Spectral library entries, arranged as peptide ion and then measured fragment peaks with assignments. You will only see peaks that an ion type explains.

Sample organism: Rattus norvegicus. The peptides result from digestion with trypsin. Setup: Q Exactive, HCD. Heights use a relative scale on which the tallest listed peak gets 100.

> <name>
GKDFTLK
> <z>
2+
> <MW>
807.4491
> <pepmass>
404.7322
|m/z|I(rel)|ion|
|---:|---:|---:|
|147.11|100|y1+|
|623.34|62|y5+|
|169.10|23|b2-NH3+|
|260.20|22|y2+|
|186.12|18|b2+|
|364.15|18|internal DFT|
|346.14|14|internal DFT-H2O|
|508.31|13|y4+|
|549.27|12|b5+|
|361.24|11|y3+|
|301.15|7|b3+|
|283.14|7|b3-H2O+|
$$$$
Reliability: 98%

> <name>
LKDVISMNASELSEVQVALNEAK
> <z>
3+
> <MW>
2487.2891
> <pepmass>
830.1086
|m/z|I(rel)|ion|
|---:|---:|---:|
|645.36|100|y6+|
|744.43|78|y7+|
|872.48|69|y8+|
|1188.61|60|b11+|
|971.56|56|y9+|
|1187.64|47|y11+|
|855.46|43|y8-NH3+|
|461.23|35|y4+|
|1100.59|34|y10+|
|147.11|33|y1+|
|574.32|30|y5+|
|218.15|28|y2+|
|201.12|25|y2-NH3+|
|569.36|24|b5+|
|1301.68|23|b12+|
|1170.59|17|b11-H2O+|
|339.20|16|b3-H2O+|
$$$$
Reliability: 90%